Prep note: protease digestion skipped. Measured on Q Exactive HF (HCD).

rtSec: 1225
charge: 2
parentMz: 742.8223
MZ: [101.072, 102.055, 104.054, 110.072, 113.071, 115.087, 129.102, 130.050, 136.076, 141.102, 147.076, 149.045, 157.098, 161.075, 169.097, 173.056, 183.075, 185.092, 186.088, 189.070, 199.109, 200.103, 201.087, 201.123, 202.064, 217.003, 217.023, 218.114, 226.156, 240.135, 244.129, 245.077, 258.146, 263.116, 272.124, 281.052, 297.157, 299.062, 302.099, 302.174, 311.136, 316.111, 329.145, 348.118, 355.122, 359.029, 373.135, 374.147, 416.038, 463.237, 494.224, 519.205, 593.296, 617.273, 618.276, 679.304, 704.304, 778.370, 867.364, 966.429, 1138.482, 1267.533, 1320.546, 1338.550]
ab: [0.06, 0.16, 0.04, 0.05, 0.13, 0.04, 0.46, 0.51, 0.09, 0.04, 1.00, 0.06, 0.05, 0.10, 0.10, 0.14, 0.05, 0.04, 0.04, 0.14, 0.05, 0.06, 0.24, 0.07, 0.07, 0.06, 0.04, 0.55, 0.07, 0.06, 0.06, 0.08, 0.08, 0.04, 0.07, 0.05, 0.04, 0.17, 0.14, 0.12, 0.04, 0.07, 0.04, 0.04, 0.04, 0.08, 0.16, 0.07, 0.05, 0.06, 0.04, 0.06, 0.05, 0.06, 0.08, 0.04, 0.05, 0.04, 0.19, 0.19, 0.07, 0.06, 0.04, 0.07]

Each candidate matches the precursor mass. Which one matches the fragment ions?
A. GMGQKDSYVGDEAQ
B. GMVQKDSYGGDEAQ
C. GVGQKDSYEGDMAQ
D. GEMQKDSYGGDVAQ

The answer is A. b and y ions matched: 13 for A, 8 for B, 5 for C and 4 for D.

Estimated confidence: 0.99
Matched peaks: imm(Q) 101.072, imm(E) 102.055, imm(M) 104.054, VG-CO internal 129.102, y1-NH3 130.050, imm(Y) 136.076, y1 147.076, VG internal 157.098, a2 161.075, GD internal 173.056, GQ internal 186.088, b2 189.070, y2-H2O 200.103, y2-NH3 201.087, y2 218.114, KD internal 244.129, DE internal 245.077, VGD internal 272.124, GDE internal 302.099, DEA internal 316.111, y3-H2O 329.145, GDEA internal 373.135, b4 374.147, KDSY internal 494.224, y5 519.205, b6 617.273, y6 618.276, b7 704.304, b8 867.364, b9 966.429, b11 1138.482, b12 1267.533, b13-H2O 1320.546, b13 1338.550